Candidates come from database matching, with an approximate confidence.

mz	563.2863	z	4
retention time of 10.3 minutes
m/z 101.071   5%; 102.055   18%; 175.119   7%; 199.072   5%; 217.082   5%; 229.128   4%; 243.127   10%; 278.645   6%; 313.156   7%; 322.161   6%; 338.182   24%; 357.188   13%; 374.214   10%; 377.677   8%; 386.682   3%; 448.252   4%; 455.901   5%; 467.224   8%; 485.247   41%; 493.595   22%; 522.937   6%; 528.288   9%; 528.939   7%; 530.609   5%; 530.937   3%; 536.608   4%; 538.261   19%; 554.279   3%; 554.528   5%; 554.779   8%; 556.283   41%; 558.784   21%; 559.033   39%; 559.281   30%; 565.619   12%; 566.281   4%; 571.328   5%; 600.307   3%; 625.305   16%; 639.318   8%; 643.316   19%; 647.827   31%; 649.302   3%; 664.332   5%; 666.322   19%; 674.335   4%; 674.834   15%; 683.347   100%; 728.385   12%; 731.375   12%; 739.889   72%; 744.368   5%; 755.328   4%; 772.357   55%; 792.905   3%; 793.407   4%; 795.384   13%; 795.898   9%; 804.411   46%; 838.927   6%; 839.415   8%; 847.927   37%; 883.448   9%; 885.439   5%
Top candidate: RAEQASELASRQKEQAEYR
Estimated confidence: almost certain, 99%
Next best: -
PTMs: none
Molecular formula: C92H152N32O34
Calculated mass: 2249.1149 Da
Intensity explained: 92%
Source protein: Uncharacterized protein (Amuc_1230, B2URH0)
Taxon: Akkermansia muciniphila
Assignments:
175.119: y1
338.182: y2
467.224: y3
538.261: y4
666.322: y5
647.827: y10(2+)
683.347: y11(2+)
455.901: y11(3+)
739.889: y12(2+)
493.595: y12(3+)
804.411: y13(2+)
536.608: y13(3+)
847.927: y14(2+)
565.619: y14(3+)
883.448: y15(2+)
357.188: b3
485.247: b4
243.127: b4(2+)
556.283: b5
278.645: b5(2+)
643.316: b6
322.161: b6(2+)
772.357: b7
386.682: b7(2+)
885.439: b8
600.307: b11(2+)
664.332: b12(2+)
728.385: b13(2+)
792.905: b14(2+)
528.939: b14(3+)
639.318: y10-NH3(2+)
674.335: y11-H2O(2+)
674.834: y11-NH3(2+)
731.375: y12-NH3(2+)
795.898: y13-NH3(2+)
838.927: y14-H2O(2+)
839.415: y14-NH3(2+)
625.305: b6-H2O
313.156: b6-H2O(2+)
755.328: b7-NH3
377.677: b7-H2O(2+)
528.288: a5
744.368: a7
558.784: precursor-H2O(4+)
559.033: precursor-NH3(4+)
199.072: int. SE-H2O
217.082: int. SE
101.071: Imm-Q
102.055: Imm-E
559.281: precursor-NH3(4+) isotope
793.407: b14(2+) isotope

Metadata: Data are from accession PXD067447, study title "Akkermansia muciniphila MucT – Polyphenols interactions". organism=Akkermansia muciniphila ATCC BAA-835. Conditions of this sample: strain: MucT (ATCC BAA-835); material: cells; medium: basal medium; treatment: vehicle control; time: 21 h. Protein digestion was performed with trypsin. The instrument was Orbitrap Exploris 480, and the fragmentation method was HCD.